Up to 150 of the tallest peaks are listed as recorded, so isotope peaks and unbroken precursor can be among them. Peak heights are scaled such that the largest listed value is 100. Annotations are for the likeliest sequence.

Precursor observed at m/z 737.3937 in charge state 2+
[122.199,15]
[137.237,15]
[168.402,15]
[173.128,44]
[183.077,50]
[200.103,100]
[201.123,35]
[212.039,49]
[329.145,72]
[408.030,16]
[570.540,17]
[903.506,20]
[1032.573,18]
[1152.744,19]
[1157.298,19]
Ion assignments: 200.103: b2, 329.145: b3, 183.077: b2-NH3, 903.506: y8, 1032.573: y9
Top candidate: AQEIELETALQTK - high
Formula: C63H108N16O24 | Monoisotopic mass: 1472.7722 Da | Matched intensity: 52% | Backbone bonds with an ion: 4 of 12 | Source protein: Transcriptional regulator MtlR (mtlR, P96574) | Taxon: Bacillus subtilis | Residues whose order the peaks leave open: A1-Q2, L6-K13

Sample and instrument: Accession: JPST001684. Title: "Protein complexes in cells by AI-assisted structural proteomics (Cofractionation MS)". The sample derives from Bacillus subtilis subsp. subtilis str. 168. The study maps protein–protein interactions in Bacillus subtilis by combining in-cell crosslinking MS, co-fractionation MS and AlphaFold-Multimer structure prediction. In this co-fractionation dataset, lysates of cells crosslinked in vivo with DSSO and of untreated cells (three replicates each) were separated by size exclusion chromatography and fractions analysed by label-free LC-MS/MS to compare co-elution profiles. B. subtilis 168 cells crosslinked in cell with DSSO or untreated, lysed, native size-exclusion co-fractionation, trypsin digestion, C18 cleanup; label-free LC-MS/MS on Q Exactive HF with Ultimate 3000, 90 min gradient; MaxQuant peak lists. Conditions of this sample: strain: 168. Protease for the digest: trypsin.